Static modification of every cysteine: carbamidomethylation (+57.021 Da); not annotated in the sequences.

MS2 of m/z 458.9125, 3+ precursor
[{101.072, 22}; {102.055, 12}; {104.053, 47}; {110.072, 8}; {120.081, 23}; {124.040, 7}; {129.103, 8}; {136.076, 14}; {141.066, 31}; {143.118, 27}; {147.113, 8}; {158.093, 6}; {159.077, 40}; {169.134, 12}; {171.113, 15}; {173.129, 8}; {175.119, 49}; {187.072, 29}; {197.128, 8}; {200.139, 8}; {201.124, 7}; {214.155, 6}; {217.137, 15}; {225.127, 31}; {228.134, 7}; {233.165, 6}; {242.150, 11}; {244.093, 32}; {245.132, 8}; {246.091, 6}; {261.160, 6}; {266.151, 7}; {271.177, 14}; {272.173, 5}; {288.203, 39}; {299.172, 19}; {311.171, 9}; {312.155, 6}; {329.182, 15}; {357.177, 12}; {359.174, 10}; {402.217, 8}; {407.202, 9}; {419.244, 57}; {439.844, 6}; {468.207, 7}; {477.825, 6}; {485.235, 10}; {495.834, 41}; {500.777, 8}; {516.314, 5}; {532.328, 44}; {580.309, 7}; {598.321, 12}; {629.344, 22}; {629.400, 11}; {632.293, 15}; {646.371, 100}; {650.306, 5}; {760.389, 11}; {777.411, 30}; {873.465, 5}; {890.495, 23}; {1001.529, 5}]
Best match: GEGLQLMNLMLR (secure)
Theoretical neutral mass: 1373.7159 Da
Intensity explained: 72%
Species: Homo sapiens
Order not shown by the fragments: G1-E2
Identified fragments:
immonium Q 101.072
immonium E 102.055
immonium M 104.053
int GL-CO 143.118
y1-NH3+ 158.093
a2+ 159.077
int GL 171.113
y1+ 175.119
b2+ 187.072
int NL-CO 200.139
int LQ-CO 214.155
int LM-CO 217.137
int NL 228.134
int LQ 242.150
b3+ 244.093
int LM 245.132
int MN 246.091
y2-NH3+ 271.177
y2+ 288.203
int GLQ 299.172
a4+ 329.182
b4+ 357.177
int LMN 359.174
y3-NH3+ 402.217
y3+ 419.244
b5-NH3+ 468.207
b5+ 485.235
y4+ 532.328
b6-H2O+ 580.309
b6+ 598.321
y5-NH3+ 629.344
y5+ 646.371
y6-NH3+ 760.389
y6+ 777.411
y7-NH3+ 873.465
y7+ 890.495
y8-NH3+ 1001.529

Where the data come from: The sample derives from Homo sapiens. Proteins were cut into peptides with trypsin. Fragmentation was carried out by HCD.